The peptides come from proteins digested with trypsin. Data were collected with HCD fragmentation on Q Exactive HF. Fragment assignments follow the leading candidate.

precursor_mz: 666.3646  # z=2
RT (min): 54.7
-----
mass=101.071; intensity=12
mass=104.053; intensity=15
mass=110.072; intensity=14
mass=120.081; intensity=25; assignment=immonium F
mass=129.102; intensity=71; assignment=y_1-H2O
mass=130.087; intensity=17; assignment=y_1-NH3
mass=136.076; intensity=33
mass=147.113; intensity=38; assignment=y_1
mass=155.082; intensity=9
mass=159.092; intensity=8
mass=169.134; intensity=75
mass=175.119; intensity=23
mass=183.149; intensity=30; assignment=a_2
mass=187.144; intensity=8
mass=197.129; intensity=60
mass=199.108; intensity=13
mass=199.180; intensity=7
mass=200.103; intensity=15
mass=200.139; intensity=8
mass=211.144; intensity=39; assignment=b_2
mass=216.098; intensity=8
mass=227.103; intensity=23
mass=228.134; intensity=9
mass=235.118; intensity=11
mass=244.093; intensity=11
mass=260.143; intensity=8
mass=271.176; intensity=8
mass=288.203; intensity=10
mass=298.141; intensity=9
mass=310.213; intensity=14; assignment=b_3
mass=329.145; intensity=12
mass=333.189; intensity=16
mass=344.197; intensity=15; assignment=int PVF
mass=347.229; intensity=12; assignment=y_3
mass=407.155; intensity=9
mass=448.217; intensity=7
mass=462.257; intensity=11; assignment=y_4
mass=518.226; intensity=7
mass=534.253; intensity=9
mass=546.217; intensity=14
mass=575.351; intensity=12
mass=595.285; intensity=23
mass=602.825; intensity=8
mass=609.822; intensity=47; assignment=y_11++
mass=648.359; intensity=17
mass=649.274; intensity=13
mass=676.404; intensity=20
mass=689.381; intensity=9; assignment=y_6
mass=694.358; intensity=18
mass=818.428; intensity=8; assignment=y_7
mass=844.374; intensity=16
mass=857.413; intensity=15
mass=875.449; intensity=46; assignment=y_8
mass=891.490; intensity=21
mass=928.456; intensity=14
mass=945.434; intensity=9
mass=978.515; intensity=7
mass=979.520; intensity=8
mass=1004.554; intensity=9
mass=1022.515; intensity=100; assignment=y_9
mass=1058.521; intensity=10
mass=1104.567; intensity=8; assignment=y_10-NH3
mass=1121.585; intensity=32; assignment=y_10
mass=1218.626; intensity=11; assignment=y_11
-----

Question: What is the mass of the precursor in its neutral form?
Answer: The value is 1330.715 Da, the product of (m/z − 1.00728) and 2.

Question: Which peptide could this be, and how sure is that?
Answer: IPVFGENIDTVK
Estimated confidence: confident, 99%

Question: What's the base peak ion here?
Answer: m/z 1022.515 is y_9: the last 9 residues (FGENIDTVK), charge 1+.

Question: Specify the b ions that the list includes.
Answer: b2 and b3.